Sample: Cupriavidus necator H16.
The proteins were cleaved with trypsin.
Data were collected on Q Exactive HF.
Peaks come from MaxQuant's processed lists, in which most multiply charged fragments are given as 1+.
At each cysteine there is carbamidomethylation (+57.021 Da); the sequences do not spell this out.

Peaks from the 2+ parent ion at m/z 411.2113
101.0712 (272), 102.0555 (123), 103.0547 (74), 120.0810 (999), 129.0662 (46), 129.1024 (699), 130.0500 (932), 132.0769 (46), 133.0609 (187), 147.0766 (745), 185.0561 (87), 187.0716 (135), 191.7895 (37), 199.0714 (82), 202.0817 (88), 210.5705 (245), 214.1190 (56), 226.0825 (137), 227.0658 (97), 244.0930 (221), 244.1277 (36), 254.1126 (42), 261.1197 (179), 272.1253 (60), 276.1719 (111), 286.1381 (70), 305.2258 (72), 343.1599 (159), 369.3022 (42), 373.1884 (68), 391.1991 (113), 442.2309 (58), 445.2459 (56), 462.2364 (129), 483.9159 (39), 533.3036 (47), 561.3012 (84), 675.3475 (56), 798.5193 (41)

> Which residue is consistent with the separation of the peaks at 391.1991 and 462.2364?
The two peaks differ by 71.0373; this matches alanine (A), residue mass 71.0371.

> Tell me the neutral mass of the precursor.
From (m/z − 1.00728) × 2 we get 820.408 Da.

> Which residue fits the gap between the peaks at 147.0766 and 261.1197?
Between the peaks lies a gap of 114.0431, matching asparagine (N), for which the residue mass is 114.0429.

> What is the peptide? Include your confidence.
FKDAVNQ
Chance of being right: 0.99

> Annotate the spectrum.
imm. Q	101.0712
imm. F	120.0810
y1-H2O	129.0662
y1-NH3	130.0500
y1	147.0766
DA internal	187.0716
VN internal	214.1190
y2-NH3	244.0930
KD internal	244.1277
y2	261.1197
b2	276.1719
DAV internal	286.1381
y3-NH3	343.1599
b3-H2O	373.1884
b3	391.1991
b4	462.2364
b5	561.3012
b6	675.3475

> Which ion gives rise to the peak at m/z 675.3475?
m/z 675.3475 is labelled b6, which refers to the first 6 residues (FKDAVN), charge 1+.

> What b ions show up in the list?
b2, b3, b4, b5 and b6.

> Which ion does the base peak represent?
m/z 120.0810 is identified as imm. F, representing the immonium ion of phenylalanine.